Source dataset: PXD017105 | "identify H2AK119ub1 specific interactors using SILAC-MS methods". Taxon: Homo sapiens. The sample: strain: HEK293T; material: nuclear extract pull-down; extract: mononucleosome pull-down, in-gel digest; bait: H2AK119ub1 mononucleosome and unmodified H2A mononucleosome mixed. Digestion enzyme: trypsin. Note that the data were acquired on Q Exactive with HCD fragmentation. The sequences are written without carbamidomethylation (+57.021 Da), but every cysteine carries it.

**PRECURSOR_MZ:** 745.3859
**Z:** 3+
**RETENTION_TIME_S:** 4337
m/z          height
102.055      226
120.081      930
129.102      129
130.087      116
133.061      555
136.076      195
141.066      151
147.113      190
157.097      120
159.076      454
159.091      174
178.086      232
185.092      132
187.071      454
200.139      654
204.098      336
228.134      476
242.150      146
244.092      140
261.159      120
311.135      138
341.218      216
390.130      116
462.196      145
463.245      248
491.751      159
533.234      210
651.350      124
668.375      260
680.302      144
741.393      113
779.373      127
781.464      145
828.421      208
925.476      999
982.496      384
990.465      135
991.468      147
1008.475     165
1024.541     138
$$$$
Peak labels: 102.055: imm. E; 129.102: y1-H2O; 130.087: y1-NH3; 147.113: y1
Best hit: ALQHTESPSETNKPHSKSKK, probability 25% / QALQDLLSEYMNNAGK[+8.0142]K[+8.0142]ER[+10.0083], probability 25%
More than one sequence is compatible with the scan.